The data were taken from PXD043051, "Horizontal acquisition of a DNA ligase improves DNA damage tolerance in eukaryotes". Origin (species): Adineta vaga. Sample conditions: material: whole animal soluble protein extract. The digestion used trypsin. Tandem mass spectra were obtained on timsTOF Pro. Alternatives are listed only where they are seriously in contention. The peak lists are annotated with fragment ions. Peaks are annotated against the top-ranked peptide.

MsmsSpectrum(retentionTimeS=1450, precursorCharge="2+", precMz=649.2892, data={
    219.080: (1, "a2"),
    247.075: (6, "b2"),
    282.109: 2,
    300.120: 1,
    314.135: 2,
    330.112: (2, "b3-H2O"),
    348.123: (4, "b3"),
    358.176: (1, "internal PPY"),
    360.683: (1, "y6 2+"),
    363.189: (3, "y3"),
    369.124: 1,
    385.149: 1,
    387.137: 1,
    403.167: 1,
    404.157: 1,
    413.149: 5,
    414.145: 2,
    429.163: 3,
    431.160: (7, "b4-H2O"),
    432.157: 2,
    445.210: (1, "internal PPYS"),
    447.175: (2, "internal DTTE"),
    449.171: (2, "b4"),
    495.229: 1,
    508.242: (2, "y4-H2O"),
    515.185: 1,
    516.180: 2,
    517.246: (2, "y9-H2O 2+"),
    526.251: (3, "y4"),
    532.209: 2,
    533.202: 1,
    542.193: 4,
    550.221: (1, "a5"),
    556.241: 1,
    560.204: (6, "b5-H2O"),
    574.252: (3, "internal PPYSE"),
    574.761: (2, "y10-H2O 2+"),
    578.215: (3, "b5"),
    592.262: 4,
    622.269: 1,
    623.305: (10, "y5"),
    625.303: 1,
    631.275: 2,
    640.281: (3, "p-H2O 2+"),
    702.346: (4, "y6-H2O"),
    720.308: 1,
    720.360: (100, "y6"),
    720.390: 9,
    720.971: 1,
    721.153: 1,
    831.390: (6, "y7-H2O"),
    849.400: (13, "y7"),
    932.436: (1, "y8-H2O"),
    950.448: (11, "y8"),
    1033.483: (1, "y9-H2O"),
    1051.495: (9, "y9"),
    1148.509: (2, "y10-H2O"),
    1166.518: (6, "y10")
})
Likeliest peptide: MDTTEPPYSEK
Confidence: near certain, 99%
Monoisotopic mass: 1296.5544 Da
Intensity explained: 80%
Bonds covered: 8 of 10
Neutral mass: 1296.564 Da